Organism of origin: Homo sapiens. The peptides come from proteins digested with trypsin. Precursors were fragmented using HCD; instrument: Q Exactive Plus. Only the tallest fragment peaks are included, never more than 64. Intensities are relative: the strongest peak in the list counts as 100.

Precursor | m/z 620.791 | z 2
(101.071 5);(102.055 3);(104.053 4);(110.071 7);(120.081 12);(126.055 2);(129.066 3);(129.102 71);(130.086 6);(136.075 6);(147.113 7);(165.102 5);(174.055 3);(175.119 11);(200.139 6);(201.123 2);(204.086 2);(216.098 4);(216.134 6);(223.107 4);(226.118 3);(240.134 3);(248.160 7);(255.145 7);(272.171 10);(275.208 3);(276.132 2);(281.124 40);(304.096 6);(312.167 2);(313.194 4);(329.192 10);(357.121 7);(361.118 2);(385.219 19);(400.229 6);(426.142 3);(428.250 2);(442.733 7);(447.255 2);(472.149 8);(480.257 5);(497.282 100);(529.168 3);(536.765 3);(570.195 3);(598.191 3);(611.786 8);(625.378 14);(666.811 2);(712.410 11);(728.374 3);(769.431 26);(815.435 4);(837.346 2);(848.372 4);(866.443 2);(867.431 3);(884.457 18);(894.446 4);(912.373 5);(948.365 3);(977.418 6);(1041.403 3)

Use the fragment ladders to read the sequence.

Charge 2+ and m/z 620.791 put the neutral mass of the precursor at 1239.567 Da.

With water plus a proton (19.018) as the starting point, the y ladder from the C-terminus reads:
y1 175.119: +156.101 = R
y2 272.171: +97.052 = P
y3 329.192: +57.021 = G
y4 400.229: +71.037 = A
y5 497.282: +97.053 = P
y6 625.378: +128.096 = K
y7 712.410: +87.032 = S
y8 769.431: +57.021 = G
y9 884.457: +115.026 = D
From the final y ion to the full peptide (MH+): 356.12 = a gap that this step does not resolve

With a proton (1.007) as the starting point, the b ladder from the N-terminus reads:
b? 357.121: +356.114 = a gap that this step does not resolve
b? 472.149: +115.028 = D
b? 529.168: +57.019 = G

Partial sequence: (356.114 Da)DGSKPAGPR.

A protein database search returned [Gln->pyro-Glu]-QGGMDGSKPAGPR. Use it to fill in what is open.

356.114 Da is [Gln->pyro-Glu]-QGGM, whose residues add up to 356.115.
Total: 1239.567 Da calculated, 1239.567 Da from the precursor.

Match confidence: 0.99
Peak assignments: y(1) +R 175.12; y(2) +P 272.17; y(3) +G 329.19; y(4) +A 400.23; y(5) +P 497.28; y(6) +K 625.38; y(6)(2+) 313.19; y(7) +S 712.41; y(8) +G 769.43; y(8)(2+) 385.22; y(9) +D 884.46; y(9)(2+) 442.73; y(11)(2+) +GM 536.77; b(4) 357.12; b(5) +D 472.15; b(6) +G 529.17; y(2)-NH3 255.15; y(3)-NH3 312.17; y(5)-NH3 480.26; y(9)-H2O 866.44; y(9)-NH3 867.43; b(7)-H2O 598.19; prec-H2O(2+) 611.79; internal AG 129.07; internal SK 216.13; internal PAG 226.12; internal GMD 304.10; internal GGMD 361.12; imm(Q) 101.07; imm(M) 104.05